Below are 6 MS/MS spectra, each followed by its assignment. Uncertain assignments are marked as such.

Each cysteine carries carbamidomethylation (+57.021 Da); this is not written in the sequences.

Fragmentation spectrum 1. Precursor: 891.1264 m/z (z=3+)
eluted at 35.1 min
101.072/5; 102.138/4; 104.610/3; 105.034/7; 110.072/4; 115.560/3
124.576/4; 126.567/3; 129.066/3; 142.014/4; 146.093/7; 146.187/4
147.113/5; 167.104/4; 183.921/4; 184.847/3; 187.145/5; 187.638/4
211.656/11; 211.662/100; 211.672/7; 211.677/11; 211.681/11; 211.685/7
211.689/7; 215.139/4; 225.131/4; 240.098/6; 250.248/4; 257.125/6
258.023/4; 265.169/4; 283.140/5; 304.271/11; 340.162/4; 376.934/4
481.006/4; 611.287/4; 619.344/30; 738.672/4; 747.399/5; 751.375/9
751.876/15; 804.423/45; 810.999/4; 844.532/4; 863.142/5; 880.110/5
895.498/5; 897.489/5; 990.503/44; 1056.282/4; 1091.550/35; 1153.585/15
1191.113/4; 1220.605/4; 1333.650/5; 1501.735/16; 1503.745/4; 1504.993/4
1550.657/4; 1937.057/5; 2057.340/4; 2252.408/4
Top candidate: QEGRLTVKQ[Deamidated]EPANQTWGQGSSLQK
How sure: 75%
Could also be: QEGRLTVKQEPANQTWGQGSSLQK selected as M+1 (confidence 10%)
A deamidated peptide is hard to tell from a heavier isotope of the unmodified one.
Ion assignments (first sequence):
101.07	a1
147.11	y1
240.10	b2-H2O
283.14	internal PAN
619.34	y6
747.40	y7
751.38	y14²⁺
751.88	y14²⁺ iso1
804.42	y8
895.50	b8-NH3
990.50	y9
1091.55	y10
1153.59	b10-NH3
1333.65	y12
1501.74	y14

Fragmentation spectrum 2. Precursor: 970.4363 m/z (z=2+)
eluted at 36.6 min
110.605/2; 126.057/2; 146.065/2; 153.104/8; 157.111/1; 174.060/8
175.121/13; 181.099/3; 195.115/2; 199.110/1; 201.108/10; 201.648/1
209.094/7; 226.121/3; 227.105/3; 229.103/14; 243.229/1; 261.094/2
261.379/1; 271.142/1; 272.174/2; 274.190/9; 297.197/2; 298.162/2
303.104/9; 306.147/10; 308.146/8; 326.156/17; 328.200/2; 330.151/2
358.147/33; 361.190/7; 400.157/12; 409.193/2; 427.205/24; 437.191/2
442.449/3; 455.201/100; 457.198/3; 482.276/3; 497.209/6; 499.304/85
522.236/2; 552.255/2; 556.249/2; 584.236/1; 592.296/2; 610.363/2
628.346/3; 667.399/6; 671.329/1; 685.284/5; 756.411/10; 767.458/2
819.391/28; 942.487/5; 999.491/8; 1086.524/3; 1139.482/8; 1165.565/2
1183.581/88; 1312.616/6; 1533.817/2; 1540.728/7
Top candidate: [Acetyl]-MEPPMEPSGGEQEPGAVR
How sure: 99%
Ion assignments:
146.07	a1
157.11	y1-H2O
174.06	b1
175.12	y1
195.12	internal PP
199.11	internal EP-CO
201.11	internal PM-CO
209.09	internal EP-H2O
226.12	internal PGA
227.11	internal EP
229.10	internal PM
261.09	internal ME
274.19	y2
303.10	b2
326.16	internal PPM
328.20	y3-NH3
358.15	internal PME
400.16	b3
455.20	internal EPPM
482.28	y5-NH3
497.21	b4
499.30	y5
552.26	internal PPMEP
592.30	y12²⁺
628.35	y6
756.41	y7
819.39	y16²⁺
999.49	y10
1086.52	y11
1165.57	y12-H2O
1183.58	y12
1312.62	y13
1540.73	y15

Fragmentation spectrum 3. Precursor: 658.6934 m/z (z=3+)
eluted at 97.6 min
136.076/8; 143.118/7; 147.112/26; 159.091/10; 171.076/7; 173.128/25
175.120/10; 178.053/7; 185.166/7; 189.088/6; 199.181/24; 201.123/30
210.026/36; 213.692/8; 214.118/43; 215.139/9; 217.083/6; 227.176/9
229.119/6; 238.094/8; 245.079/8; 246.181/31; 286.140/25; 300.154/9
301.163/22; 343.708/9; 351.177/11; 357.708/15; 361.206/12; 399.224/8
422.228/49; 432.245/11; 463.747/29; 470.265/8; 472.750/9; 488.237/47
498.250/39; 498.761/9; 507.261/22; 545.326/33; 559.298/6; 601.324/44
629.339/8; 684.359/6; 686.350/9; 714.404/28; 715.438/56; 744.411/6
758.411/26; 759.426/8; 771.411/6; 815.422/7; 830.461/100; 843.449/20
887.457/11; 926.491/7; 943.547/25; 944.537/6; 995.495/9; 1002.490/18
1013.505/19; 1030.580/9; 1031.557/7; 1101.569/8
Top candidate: [Carbamyl]-GHLHLLETSIDGILADVK
How sure: 99%
Ion assignments:
147.11	y1
171.08	internal TS-H2O
173.13	internal SI-CO
189.09	internal TS
199.18	internal LL-CO
201.12	internal SI
227.18	internal LL
229.12	internal ID
238.09	b2
246.18	y2
286.14	internal IDG
300.15	internal LAD
301.16	b5²⁺
351.18	b3
357.71	b6²⁺
361.21	y3
399.22	internal IDGI
422.23	b7²⁺
432.25	y4
463.75	b8-H2O²⁺
472.75	b8²⁺
488.24	b4
507.26	b9-H2O²⁺
545.33	y5
601.32	b5
714.40	b6
715.44	y7
830.46	y8
843.45	b7
926.49	b8-H2O
943.55	y9
1013.51	b9-H2O
1030.58	y10

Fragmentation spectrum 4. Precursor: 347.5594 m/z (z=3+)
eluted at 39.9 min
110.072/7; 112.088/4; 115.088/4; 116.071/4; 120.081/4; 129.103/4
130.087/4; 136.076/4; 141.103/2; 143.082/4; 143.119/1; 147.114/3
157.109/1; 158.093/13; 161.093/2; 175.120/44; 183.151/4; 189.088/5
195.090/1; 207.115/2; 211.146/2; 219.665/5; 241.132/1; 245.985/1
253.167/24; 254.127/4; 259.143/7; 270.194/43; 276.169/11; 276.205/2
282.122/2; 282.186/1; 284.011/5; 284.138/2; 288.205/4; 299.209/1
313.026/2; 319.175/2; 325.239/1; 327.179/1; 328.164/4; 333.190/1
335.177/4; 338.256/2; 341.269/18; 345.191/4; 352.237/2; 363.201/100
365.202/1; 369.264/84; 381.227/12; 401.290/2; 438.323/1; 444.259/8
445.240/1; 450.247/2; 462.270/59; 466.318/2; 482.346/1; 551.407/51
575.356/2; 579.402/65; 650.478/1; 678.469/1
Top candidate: LRVPLVSTR
How sure: 99%
Ion assignments:
112.09	imm R-NH3
157.11	y1-H2O
158.09	y1-NH3
161.09	internal ST-CO
175.12	y1
183.15	internal PL-CO
189.09	internal ST
211.15	internal PL
253.17	b2-NH3
259.14	y2-NH3
270.19	b2
276.17	y2
341.27	a3
345.19	y3-H2O
352.24	b3-NH3
363.20	y3
369.26	b3
438.32	a4
444.26	y4-H2O
445.24	y4-NH3
462.27	y4
466.32	b4
551.41	a5
575.36	y5
579.40	b5
650.48	a6
678.47	b6

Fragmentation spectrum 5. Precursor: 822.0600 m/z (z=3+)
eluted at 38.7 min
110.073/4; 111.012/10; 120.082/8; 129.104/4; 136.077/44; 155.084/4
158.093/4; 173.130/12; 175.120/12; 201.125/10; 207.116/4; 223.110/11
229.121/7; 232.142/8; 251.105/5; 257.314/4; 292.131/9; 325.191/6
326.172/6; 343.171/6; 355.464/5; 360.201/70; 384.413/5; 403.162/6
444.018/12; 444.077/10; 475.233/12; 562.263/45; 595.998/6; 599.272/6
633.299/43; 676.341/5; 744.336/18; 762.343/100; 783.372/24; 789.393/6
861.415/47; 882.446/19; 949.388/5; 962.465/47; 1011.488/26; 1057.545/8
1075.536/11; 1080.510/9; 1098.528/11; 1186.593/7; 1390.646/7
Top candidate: GPVDREEVESYQLTVEASDQGR
How sure: 90%
Ion assignments:
136.08	imm Y
155.08	b2
158.09	y1-NH3
173.13	internal TV-CO
175.12	y1
201.13	internal TV
223.11	internal SY-CO
229.12	internal EV
232.14	y2
251.11	internal SY
292.13	internal YQ
343.17	y3-NH3
360.20	y3
475.23	y4
562.26	y5
633.30	y6
744.34	y7-H2O
762.34	y7
783.37	b7
861.42	y8
882.45	b8
962.47	y9
1011.49	b9
1057.55	y10-H2O
1075.54	y10
1080.51	b10-H2O
1098.53	b10
1186.59	y11-NH3

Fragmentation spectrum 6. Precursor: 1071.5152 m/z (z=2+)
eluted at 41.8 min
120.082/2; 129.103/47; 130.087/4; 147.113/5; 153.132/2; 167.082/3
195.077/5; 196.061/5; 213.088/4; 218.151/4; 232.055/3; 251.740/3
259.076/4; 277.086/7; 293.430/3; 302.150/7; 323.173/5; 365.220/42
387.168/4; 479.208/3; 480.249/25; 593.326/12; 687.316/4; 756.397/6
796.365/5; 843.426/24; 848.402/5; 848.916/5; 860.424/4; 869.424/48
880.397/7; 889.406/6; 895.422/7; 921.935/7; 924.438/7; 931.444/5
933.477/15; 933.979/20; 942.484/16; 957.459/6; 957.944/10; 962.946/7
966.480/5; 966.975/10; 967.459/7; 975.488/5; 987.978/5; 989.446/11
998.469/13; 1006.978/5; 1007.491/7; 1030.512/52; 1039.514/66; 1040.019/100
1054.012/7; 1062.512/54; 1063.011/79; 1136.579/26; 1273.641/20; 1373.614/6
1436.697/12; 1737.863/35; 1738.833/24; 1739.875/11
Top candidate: EM[Oxidation]KPGFYHGHVSYLDFAK
How sure: 99%
Ion assignments:
120.08	imm F
129.10	y1-H2O
130.09	y1-NH3
147.11	y1
213.09	b2-CH4SO
218.15	y2
259.08	b2-H2O
277.09	b2
302.15	internal PGF
365.22	y3
387.17	b3-H2O
480.25	y4
593.33	y5
756.40	y6
843.43	y7
860.42	y15-H2O²⁺
869.42	y15²⁺
880.40	b15-H2O²⁺
889.41	b15²⁺
933.48	y16²⁺
933.98	y16²⁺ iso1
942.48	y8
962.95	b16²⁺
989.45	b17-H2O²⁺
998.47	b17²⁺
1006.98	y17²⁺
1039.51	parent-CH4SO²⁺
1040.02	parent-CH4SO²⁺ iso1
1062.51	parent-H2O²⁺
1063.01	parent-NH3²⁺
1136.58	y10
1273.64	y11
1436.70	y12
1737.86	y15

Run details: The biological material was derived from Homo sapiens. Cleaved with trypsin. Acquired with HCD fragmentation.